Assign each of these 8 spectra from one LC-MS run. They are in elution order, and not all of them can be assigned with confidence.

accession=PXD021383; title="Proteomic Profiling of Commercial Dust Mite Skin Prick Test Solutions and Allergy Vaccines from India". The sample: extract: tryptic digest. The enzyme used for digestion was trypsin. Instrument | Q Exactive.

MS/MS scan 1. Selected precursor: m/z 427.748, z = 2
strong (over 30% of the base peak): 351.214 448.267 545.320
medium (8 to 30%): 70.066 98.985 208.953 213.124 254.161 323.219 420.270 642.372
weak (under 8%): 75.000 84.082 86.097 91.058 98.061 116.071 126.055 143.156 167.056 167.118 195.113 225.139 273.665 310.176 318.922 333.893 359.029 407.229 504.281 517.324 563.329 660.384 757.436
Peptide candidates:
1. PPPPPPPR (moderate)
Peaks accounted for: y4-H2O 448.267; y3-H2O 351.214; y2-H2O 254.161; Imm-P 70.066; y6 660.384; b2 195.113; y5 563.329; a2 167.118; y7 757.436

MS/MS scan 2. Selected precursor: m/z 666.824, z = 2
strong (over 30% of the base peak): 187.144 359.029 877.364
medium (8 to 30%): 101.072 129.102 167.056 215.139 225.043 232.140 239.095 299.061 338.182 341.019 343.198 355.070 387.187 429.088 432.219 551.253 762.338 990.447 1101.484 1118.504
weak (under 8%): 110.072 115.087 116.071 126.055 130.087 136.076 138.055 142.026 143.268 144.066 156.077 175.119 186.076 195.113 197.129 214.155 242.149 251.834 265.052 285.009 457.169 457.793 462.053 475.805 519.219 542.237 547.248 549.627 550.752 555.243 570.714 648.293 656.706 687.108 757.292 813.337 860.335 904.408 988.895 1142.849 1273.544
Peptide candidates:
1. TIQIN[+0.9840]NTDAEGR (very high)
Chemical formula: C53H89N17O23
Explained intensity: 44%
Cleavages seen: 9 of 11
Peaks accounted for: a2 187.144; y8 877.364; y9 990.447; y7 762.338; Imm-Q 101.072; y10 1118.504; b2 215.139; b3 343.198; y10-NH3 1101.484; y4 432.219; y2 232.140; y8-NH3 860.335; y1 175.119; y5 547.248; internal-IQ-CO 214.155; y6 648.293; y10-H2O²⁺ 550.752; b2-H2O 197.129; internal-IQ 242.149

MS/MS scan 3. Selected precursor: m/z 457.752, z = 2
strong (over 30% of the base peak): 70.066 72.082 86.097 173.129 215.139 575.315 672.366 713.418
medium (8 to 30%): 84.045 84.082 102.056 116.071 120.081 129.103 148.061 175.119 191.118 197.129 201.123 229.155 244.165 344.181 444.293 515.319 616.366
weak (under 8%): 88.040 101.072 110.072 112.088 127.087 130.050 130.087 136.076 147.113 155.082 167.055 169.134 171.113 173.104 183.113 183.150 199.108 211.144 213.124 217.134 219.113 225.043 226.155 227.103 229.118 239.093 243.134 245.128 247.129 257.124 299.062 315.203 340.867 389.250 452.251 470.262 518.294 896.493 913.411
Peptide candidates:
1. ELPGETIR (very high)
Chemical formula: C39H67N11O14
Explained intensity: 47%
Cleavages seen: 5 of 7
Peaks accounted for: y6 672.366; Imm-P 70.066; Imm-L/I 86.097; a2 215.139; y5 575.315; a1 102.056; y1 175.119; Imm-E-H2O 84.045; internal-ETI 344.181; y4 518.294; internal-PG 155.082; b2 243.134; y3 389.250; internal-LP 211.144; internal-PG-CO 127.087; internal-LP-CO 183.150; Imm-R-NH3 112.088

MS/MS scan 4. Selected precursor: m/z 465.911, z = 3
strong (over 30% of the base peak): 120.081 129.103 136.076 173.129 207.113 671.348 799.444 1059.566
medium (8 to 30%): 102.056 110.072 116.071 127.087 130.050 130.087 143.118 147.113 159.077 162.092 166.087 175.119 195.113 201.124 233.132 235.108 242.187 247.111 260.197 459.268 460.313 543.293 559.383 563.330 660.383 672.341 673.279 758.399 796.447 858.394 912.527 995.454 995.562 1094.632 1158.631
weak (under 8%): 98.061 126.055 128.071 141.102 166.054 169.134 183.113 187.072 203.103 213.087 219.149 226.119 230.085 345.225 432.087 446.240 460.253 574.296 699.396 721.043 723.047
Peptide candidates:
1. SLVVHADPDDLGR with an M+2 precursor (high)
Chemical formula: C59H96N18O21
Explained intensity: 13%
Cleavages seen: 6 of 12
Peaks accounted for: a2 173.129; b2 201.124; y9 995.454; Imm-H 110.072; y1 175.119; y8 858.394; y3 345.225; b2-H2O 183.113; y4 460.253

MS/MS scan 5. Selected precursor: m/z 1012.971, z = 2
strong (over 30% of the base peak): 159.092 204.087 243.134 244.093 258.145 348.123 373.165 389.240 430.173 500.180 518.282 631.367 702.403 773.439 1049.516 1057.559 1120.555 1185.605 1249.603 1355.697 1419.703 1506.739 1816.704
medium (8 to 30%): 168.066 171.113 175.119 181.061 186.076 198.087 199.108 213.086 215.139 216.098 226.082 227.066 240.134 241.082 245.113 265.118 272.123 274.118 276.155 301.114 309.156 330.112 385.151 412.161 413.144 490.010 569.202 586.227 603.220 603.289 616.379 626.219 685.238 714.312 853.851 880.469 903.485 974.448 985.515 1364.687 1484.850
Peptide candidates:
1. QDWSSGLEAM[+15.9949]EAALELEK with an M+2 precursor (very high)
Chemical formula: C86H135N21O33S
Explained intensity: 69%
Cleavages seen: 13 of 17
Peaks accounted for: Imm-W 159.092; y11 1249.603; y10 1120.555; y14 1506.739; b2 244.093; y3 389.240; y13 1419.703; y5 631.367; y4 518.282; y13-CH4SO 1355.697; y7 773.439; b3 430.173; y9 1049.516; y6 702.403; b4-NH3 500.180; y2-H2O 258.145; y11-CH4SO 1185.605; internal-LE 243.134; internal-EAM[+15.9949] 348.123; b3-H2O 412.161; b2-H2O 226.082; internal-LE-CO 215.139; b3-NH3 413.144; b5-H2O 586.227; internal-WS 274.118; b2-NH3 227.066; y9-CH4SO 985.515; y2 276.155; internal-EAA 272.123; internal-EAM[+15.9949]-H2O 330.112; a2 216.098; internal-GL 171.113

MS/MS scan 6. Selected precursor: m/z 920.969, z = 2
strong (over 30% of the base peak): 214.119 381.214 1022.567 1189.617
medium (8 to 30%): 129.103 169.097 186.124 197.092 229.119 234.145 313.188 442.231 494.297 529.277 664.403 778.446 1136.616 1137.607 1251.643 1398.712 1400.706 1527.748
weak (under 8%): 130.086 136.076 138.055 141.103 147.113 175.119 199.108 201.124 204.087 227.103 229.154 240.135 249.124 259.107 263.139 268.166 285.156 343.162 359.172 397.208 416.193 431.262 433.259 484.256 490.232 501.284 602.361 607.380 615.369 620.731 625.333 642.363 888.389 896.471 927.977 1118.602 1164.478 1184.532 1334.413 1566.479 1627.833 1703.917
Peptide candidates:
1. VNVEFDNPFNGIIFSK with an M+1 precursor (very high)
Chemical formula: C86H126N20O25
Explained intensity: 71%
Cleavages seen: 13 of 15
Protein: ZP domain-containing protein (RDWZM_007025, A0A9Q0RMB2)
Residues: 19-34
Peaks accounted for: b2 214.119; y9 1022.567; y3 381.214; y12 1398.712; y13 1527.748; y4 494.297; b3 313.188; y11 1251.643; y2 234.145; y6 664.403; y1-H2O 129.103; b2-NH3 197.092; internal-VE 229.119; a2 186.124; y10 1136.616; y7 778.446; b4 442.231; internal-PFNGI 529.277; internal-VE-CO 201.124; internal-PFNG 416.193; internal-NVE 343.162; y1 147.113; internal-NPF 359.172; internal-PFNGII 642.363; y10-H2O 1118.602; internal-NVEF 490.232; y5 607.380; internal-NGI 285.156; y1-NH3 130.086

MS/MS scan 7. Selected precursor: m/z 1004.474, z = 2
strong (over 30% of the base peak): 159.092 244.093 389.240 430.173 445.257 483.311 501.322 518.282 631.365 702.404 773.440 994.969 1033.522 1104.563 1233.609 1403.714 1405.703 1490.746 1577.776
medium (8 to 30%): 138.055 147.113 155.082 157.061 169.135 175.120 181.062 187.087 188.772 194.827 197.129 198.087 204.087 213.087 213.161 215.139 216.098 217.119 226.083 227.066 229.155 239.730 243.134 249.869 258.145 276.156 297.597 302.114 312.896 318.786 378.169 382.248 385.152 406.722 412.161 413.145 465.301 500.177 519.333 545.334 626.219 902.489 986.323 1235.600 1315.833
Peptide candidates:
1. QDWSSGLEAMEAALELEK with an M+1 precursor (very high)
Chemical formula: C86H135N21O32S
Explained intensity: 66%
Cleavages seen: 15 of 17
Peaks accounted for: Imm-W 159.092; y11 1233.609; y13 1403.714; y14 1490.746; y10 1104.563; y9 1033.522; y15 1577.776; b2 244.093; y4 518.282; y5 631.365; precursor-H2O²⁺ 994.969; b3 430.173; y7 773.440; y6 702.404; y3 389.240; b2-NH3 227.066; y8 902.489; b2-H2O 226.083; b3-NH3 413.145; y2-H2O 258.145; y1 147.113; internal-LE 243.134; b3-H2O 412.161; b4-NH3 500.177; internal-LE-CO 215.139; y2 276.156; internal-DW 302.114; a2 216.098

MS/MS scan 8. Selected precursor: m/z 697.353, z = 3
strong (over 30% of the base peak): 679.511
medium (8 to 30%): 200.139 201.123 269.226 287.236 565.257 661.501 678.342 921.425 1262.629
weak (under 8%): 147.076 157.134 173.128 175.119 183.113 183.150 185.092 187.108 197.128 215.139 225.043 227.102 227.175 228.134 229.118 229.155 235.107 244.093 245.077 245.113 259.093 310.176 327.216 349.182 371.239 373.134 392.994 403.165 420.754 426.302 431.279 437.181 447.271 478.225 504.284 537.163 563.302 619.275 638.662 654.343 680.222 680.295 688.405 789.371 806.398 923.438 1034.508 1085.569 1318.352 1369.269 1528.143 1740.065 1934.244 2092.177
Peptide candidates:
1. NLQDEVKDLLDQLSESSR with an M+1 precursor (very high)
Chemical formula: C86H145N25O35
Explained intensity: 24%
Cleavages seen: 10 of 17
Protein: Very-long-chain (3R)-3-hydroxyacyl-CoA dehydratase (RDWZM_005209, A0A9Q0M5P8)
Residues: 501-518
Peaks accounted for: y5 565.257; a2 200.139; y6 678.342; y8 921.425; y11 1262.629; y7 806.398; b2 228.134; y7-NH3 789.371; y9 1034.508; y3 349.182; y4 478.225; y1 175.119; internal-QDE 373.134